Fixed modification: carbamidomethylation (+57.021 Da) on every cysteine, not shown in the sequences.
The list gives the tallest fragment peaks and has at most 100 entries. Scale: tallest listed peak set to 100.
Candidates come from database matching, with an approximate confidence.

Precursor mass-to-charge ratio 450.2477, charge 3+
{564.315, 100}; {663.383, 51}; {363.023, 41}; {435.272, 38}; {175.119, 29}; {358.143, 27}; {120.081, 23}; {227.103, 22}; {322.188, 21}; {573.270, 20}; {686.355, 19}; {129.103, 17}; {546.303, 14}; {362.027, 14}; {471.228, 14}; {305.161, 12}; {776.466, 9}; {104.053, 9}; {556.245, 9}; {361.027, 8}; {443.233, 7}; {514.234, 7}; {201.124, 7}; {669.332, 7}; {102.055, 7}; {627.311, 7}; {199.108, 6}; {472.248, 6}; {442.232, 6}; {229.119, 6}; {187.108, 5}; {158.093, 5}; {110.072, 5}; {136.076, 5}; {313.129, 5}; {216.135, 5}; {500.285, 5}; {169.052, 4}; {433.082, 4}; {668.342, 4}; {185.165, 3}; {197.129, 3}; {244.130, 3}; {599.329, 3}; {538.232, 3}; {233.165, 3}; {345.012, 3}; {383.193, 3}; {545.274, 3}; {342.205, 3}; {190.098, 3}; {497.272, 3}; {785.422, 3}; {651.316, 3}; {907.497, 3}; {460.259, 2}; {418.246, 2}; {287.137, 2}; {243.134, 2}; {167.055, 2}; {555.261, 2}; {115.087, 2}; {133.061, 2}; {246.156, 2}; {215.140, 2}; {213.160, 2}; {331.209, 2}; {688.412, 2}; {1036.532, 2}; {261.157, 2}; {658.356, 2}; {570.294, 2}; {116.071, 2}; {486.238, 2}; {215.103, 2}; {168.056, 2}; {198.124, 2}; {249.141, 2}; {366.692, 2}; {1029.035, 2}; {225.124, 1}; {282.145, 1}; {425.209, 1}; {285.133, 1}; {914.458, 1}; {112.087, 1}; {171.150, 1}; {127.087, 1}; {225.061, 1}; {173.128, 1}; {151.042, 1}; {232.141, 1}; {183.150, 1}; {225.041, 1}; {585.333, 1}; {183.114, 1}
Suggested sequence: SKPEMLVELFR
Match probability: 95%
Other candidates: KSPEMLVELFR (5%)
Modifications: none; Molecular formula: C61H101N15O17S; Theoretical neutral mass: 1347.7221 Da; Bond coverage: 8 of 10; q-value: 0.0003; Order not fixed by the main ion series: S1-K2, P3-E4
Interpreted peaks for the leading candidate:
ion	m/z
y4	564.315
y5	663.383
y3	435.272
y1	175.119
int. PEM	358.143
imm(F)	120.081
int. PE	227.103
y2	322.188
b5	573.270
b6	686.355
y4-18	546.303
int. PEML	471.228
y2-17	305.161
y6	776.466
imm(M)	104.053
b5-17	556.245
int. VE-28	201.124
b6-17	669.332
imm(E)	102.055
b2-17	199.108
b4	442.232
int. VE	229.119
y1-17	158.093
b2	216.135
b6-18	668.342
int. LV-28	185.165
int. LF-28	233.165
a5	545.274
int. LVE	342.205
b7	785.422
y3-17	418.246
b5^2+	287.137
int. EL	243.134
b5-18	555.261
int. EL-28	215.140
int. LV	213.160
int. LF	261.157
a6	658.356
int. PEMLV	570.294
int. KPEM	486.238
b2-18	198.124
int. EL-18	225.124
b8	914.458
imm(R-17)	112.087

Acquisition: Sample species: Enterobacter cloacae. Recorded for this sample: strain: ATCC 23355; material: cell lysate; extract: streptavidin enrichment of click-labelled proteins. enzyme=trypsin. The mass spectrometer was Q Exactive Plus. Multiply charged fragments may be listed at their singly charged m/z, since the data were charge-deconvoluted.